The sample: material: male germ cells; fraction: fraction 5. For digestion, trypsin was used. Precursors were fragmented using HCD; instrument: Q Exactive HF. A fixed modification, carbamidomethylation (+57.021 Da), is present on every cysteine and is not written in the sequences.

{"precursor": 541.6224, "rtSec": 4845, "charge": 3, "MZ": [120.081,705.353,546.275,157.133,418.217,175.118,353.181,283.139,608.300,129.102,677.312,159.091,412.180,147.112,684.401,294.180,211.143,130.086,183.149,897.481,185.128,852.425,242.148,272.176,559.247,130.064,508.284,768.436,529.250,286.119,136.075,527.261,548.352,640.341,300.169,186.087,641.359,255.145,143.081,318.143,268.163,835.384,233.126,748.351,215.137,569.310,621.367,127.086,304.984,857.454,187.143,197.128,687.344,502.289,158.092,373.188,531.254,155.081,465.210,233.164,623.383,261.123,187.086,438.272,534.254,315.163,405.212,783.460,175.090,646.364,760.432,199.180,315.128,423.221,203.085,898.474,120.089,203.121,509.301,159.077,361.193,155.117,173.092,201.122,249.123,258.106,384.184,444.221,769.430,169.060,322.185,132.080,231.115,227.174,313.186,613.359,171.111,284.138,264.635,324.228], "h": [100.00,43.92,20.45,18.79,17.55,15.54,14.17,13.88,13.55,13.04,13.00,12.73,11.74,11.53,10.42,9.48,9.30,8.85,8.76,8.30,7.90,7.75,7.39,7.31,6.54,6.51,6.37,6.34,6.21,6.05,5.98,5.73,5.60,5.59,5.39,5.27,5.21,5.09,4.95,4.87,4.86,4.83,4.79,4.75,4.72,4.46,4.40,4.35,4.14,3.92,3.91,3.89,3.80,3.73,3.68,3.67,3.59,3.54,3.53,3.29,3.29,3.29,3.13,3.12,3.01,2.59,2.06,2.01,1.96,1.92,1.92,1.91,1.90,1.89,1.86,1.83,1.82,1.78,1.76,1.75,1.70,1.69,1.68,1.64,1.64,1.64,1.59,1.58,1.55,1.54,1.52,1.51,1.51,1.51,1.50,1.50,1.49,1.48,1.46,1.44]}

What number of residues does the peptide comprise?
Residue count: 15.

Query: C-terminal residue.
K = lysine.

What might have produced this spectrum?
AAVMATLLFPGQEFK (confidence 99%)

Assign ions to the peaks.
| m/z | ion |
|---|---|
| 120.081 | immonium F |
| 705.353 | y6 |
| 353.181 | y6^2 |
| 283.139 | PGQ internal |
| 608.300 | y5 |
| 129.102 | y1-18 |
| 412.180 | PGQE internal |
| 147.112 | y1 |
| 294.180 | y2 |
| 130.086 | y1-17 |
| 852.425 | y7 |
| 242.148 | b3 |
| 559.247 | PGQEF internal |
| 527.261 | b6-18 |
| 640.341 | b7-18 |
| 143.081 | b2 |
| 687.344 | y6-18 |
| 373.188 | b4 |
| 534.254 | y4-17 |
| 405.212 | y3-18 |
| 315.128 | GQE internal |
| 423.221 | y3 |
| 444.221 | b5 |
Probably co-isolated: AIEFLSVFR, charge 2, m/z 541.30; its peaks: y1 175.118, b2 185.128, y2 322.185, y4 508.284, y5 621.367, y6 768.436, y7 897.481